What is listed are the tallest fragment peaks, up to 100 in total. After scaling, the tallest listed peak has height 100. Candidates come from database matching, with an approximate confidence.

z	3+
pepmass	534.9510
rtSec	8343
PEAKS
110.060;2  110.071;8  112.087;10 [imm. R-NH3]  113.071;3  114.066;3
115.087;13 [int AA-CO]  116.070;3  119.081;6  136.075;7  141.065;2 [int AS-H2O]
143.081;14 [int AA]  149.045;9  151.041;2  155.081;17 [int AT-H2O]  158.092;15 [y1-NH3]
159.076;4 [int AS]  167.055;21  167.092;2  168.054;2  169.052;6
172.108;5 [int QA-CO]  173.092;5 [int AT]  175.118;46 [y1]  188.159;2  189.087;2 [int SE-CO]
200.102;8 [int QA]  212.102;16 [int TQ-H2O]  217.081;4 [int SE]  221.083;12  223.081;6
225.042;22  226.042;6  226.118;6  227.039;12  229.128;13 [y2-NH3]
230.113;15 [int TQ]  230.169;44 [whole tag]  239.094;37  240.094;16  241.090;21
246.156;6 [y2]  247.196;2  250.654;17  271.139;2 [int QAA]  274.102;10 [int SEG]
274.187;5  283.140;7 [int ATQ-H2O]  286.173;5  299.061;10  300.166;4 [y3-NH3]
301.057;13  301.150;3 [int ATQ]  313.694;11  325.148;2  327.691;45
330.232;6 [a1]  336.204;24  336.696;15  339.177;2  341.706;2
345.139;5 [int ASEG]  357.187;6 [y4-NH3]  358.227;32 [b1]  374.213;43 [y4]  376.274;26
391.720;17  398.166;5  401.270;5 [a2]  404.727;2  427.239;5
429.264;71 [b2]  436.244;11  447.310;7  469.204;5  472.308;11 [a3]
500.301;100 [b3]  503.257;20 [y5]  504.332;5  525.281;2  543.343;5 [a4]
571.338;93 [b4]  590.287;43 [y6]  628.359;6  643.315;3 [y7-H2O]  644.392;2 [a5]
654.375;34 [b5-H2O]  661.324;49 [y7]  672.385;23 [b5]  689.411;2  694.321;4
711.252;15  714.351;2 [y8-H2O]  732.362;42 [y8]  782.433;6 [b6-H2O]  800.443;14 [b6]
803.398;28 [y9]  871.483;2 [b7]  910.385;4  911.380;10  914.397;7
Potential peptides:
1. (+229.16)-QAAATQAAASEGAAR (99%)
Mods: a TMT 6/10/11-plex tag on the N-terminus | Share of listed intensity explained: 64% | Bonds covered: 13 of 14 | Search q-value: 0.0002 | Protein match: adenylate kinase (CHLRE_12g519950v5, A0A2K3D425) | Position in protein: 2438-2452 | Organism: Chlamydomonas reinhardtii | Residues whose order the peaks leave open: G12-A13

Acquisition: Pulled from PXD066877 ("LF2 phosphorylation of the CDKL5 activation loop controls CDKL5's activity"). The biological material was derived from Chlamydomonas reinhardtii. The sample: method: TMT 6-plex, Q Exactive Plus. The protease used was trypsin. Fragmentation: HCD.